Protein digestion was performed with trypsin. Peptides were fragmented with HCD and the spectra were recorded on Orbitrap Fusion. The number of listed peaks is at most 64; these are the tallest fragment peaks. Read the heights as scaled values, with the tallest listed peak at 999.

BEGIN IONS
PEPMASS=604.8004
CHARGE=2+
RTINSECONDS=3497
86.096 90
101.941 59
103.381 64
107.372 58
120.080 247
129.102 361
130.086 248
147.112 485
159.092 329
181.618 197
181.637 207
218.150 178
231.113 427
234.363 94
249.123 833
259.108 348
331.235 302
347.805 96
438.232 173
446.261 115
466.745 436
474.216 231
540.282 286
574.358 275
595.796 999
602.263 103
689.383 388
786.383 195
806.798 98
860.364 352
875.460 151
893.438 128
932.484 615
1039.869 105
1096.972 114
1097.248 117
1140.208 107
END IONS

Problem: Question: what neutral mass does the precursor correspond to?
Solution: The neutral mass is 1207.586 Da, from (m/z − 1.00728) × 2.

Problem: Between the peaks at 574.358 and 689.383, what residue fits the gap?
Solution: Observed 115.025, residue mass 115.027, matched to aspartate (D).

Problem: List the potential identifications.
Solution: EFGWDKDLAK
Confidence: 0.99

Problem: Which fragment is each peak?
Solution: 86.096 imm. L/I, 120.080 imm. F, 129.102 y1-18, 130.086 y1-17, 147.112 y1, 159.092 imm. W, 218.150 y2, 249.123 a2, 259.108 b2-18, 331.235 y3, 438.232 y7(2+), 446.261 y4, 466.745 y8(2+), 540.282 y9(2+), 574.358 y5, 595.796 parent-18(2+), 689.383 y6, 860.364 b7-18, 875.460 y7, 932.484 y8

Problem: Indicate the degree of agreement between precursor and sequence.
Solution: Referenced to the computed m/z of 604.8009, the error is -0.9 ppm.

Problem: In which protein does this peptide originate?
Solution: Elongation factor 2 (LOS1, Q9ASR1), residues 623 to 632; number of other genes with the same peptide: 5.

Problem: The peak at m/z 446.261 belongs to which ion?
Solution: The peak at m/z 446.261 is the ion y4, which here means the last 4 residues (DLAK), charge 1+.

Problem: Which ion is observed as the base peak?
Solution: For m/z 595.796, the assignment is parent-18(2+): the whole peptide after loss of water.